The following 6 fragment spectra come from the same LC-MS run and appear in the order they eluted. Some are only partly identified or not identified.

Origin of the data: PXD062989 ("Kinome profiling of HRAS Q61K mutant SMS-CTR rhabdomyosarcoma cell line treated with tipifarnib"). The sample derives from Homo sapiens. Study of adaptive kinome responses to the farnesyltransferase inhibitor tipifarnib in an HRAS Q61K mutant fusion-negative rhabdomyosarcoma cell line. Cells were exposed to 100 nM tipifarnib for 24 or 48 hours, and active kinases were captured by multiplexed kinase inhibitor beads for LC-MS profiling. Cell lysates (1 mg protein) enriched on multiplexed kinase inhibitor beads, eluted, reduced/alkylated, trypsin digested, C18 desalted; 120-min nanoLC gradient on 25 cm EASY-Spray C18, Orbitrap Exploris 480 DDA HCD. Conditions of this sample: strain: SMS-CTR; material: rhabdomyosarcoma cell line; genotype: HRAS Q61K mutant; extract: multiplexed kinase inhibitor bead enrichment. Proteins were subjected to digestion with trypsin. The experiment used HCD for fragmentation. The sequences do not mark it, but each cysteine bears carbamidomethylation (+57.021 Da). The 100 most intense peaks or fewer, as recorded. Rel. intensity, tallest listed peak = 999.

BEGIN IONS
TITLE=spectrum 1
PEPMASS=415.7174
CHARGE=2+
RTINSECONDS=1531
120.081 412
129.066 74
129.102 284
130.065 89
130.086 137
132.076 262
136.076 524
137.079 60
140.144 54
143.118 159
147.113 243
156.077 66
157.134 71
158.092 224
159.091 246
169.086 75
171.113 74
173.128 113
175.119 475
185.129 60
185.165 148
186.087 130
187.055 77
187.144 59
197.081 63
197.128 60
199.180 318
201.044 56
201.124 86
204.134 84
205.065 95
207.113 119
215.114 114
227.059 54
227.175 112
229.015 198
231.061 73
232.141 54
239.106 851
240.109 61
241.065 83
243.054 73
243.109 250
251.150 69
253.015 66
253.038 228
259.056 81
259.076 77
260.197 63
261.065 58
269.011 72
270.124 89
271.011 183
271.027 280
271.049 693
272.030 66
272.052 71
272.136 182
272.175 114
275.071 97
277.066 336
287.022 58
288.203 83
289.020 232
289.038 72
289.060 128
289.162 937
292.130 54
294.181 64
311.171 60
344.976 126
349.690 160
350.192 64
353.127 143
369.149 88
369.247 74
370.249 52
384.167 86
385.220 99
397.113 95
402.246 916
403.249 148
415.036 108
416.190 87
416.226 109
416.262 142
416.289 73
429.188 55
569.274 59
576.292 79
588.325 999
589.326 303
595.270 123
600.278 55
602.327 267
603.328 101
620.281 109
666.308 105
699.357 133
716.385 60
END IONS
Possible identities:
  GGQWLGGR (99%)
Modifications: none; Molecular formula: C36H55N13O10
Assignments: 158.092 y1-NH3, 159.091 imm W, 175.119 y1, 215.114 a3, 232.141 y2, 243.109 b3, 272.136 y3-NH3, 289.162 y3, 385.220 y4-NH3, 402.246 y4, 403.249 y4 isotope, 429.188 b4, 588.325 y5, 589.326 y5 isotope, 699.357 y6-NH3, 716.385 y6

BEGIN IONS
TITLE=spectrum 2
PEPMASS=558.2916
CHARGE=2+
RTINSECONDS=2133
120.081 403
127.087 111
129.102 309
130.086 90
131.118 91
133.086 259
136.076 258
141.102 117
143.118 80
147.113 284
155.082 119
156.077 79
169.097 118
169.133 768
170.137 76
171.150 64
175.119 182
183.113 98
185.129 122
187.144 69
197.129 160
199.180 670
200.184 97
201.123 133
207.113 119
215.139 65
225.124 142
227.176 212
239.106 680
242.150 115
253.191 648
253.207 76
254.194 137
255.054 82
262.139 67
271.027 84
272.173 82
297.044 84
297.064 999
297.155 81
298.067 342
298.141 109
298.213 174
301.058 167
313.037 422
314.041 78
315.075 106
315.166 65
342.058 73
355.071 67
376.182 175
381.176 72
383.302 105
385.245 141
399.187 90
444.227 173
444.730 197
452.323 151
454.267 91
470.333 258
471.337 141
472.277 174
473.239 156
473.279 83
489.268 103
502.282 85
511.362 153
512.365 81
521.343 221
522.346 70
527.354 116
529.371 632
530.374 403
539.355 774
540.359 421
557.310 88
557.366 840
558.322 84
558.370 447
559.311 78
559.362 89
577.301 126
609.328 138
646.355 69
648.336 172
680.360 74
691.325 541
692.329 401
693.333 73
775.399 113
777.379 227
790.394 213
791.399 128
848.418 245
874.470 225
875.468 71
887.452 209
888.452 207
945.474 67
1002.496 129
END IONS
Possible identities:
  LGPAEAGMLEK (90%)
Modifications: none; Molecular formula: C48H82N12O16S; Species: Homo sapiens
Assignments: 129.102 y1-H2O, 130.086 y1-NH3, 143.118 a2, 147.113 y1, 473.239 y9²⁺, 577.301 y5, 648.336 y6, 777.379 y7, 848.418 y8, 945.474 y9, 1002.496 y10

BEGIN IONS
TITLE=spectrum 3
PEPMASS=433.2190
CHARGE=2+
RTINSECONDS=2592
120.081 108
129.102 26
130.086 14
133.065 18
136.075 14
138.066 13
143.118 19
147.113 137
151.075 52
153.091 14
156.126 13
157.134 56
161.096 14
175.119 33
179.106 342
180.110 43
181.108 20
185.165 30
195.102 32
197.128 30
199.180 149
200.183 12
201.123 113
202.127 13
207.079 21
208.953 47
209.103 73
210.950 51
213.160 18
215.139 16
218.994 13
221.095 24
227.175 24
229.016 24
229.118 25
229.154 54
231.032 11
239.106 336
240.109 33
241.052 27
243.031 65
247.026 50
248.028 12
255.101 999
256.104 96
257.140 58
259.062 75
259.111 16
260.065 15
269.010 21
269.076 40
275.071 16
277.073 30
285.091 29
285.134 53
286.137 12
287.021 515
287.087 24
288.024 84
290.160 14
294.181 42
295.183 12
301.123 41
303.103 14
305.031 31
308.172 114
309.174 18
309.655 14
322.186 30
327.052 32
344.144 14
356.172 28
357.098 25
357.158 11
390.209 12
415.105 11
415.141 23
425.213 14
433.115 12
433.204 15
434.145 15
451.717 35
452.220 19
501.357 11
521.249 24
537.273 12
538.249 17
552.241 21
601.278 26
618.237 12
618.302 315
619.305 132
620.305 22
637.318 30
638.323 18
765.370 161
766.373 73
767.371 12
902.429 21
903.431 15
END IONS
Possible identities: unknown

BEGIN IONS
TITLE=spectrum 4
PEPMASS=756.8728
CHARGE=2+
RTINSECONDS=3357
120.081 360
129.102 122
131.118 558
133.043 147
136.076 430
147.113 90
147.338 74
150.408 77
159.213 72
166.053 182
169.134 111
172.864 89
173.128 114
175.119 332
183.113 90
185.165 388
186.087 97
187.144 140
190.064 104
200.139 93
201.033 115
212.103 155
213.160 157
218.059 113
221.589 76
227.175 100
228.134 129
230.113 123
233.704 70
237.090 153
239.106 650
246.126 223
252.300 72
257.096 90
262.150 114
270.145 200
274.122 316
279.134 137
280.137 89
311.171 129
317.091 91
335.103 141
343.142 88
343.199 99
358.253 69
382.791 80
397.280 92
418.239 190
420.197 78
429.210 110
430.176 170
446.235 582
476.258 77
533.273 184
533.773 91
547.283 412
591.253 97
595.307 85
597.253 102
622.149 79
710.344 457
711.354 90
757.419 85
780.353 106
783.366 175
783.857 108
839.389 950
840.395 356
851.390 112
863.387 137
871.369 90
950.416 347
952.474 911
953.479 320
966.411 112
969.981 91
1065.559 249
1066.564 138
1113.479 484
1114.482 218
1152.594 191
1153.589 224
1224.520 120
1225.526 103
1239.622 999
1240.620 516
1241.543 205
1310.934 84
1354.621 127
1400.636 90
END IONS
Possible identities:
  LCSSLLEYTPSSR (99%)
Modifications: only the fixed ones; Molecular formula: C64H105N17O23S; Species: Homo sapiens
Assignments: 133.043 imm C(cam), 136.076 imm Y, 175.119 y1, 227.175 internal-LL, 246.126 a2, 262.150 y2, 274.122 b2, 317.091 internal-CSS-H2O, 335.103 internal-CSS, 343.142 b3-H2O, 420.197 y7²⁺, 429.210 y4-NH3, 430.176 b4-H2O, 446.235 y4, 547.283 y5, 710.344 y6, 711.354 y6 isotope, 839.389 y7, 840.395 y7 isotope, 952.474 y8, 953.479 y8 isotope, 1065.559 y9, 1066.564 y9 isotope, 1152.594 y10, 1153.589 y10 isotope, 1239.622 y11, 1240.620 y11 isotope

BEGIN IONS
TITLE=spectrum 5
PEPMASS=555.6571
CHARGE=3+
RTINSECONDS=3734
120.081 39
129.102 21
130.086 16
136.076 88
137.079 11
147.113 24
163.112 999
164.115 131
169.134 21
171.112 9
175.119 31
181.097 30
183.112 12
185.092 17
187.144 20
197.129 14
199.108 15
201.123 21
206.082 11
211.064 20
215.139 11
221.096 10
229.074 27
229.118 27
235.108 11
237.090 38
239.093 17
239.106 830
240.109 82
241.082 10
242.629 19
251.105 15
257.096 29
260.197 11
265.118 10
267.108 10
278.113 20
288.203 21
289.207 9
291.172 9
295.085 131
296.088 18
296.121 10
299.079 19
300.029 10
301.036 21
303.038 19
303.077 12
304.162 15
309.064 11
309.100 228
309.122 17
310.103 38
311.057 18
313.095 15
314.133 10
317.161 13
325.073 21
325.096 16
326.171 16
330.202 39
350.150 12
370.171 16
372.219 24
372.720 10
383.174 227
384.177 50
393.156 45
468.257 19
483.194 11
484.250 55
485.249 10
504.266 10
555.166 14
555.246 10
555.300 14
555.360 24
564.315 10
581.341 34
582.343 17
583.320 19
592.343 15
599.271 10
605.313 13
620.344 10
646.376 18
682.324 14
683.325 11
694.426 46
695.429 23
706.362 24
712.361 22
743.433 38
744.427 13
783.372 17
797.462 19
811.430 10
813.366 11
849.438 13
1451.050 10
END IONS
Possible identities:
  KPQNLLLDPDTAVLK (80%)
Assignments: 129.102 y1-H2O, 130.086 y1-NH3, 147.113 y1, 260.197 y2, 291.172 b5²⁺, 372.219 y7²⁺, 372.720 y7²⁺ isotope, 468.257 b4, 564.315 b5-NH3, 581.341 b5, 582.343 b5 isotope, 646.376 y6, 694.426 b6, 695.429 b6 isotope, 743.433 y7

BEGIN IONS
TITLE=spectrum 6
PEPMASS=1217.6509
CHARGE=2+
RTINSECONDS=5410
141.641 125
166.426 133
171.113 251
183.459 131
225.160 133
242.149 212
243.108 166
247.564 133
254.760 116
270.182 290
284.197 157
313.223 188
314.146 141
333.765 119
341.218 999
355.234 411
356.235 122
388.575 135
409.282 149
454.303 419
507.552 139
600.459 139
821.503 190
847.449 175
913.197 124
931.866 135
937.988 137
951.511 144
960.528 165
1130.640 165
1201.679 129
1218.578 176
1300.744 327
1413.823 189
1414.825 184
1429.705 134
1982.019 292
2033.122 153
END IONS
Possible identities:
  VAVAIPNRPPDAVLTDTTSLNQAA (90%)
Modifications: none; Molecular formula: C105H176N30O36; Species: Homo sapiens
Assignments: 171.113 b2, 242.149 internal-AVA, 243.108 internal-NQ, 270.182 b3, 284.197 internal-VAI, 313.223 a4, 314.146 internal-NQA, 341.218 b4, 355.234 internal-AVAI, 356.235 internal-AVAI isotope, 454.303 b5, 821.503 b8, 951.511 b19-NH3²⁺, 1130.640 b11, 1201.679 b12, 1300.744 b13, 1413.823 b14, 1414.825 b14 isotope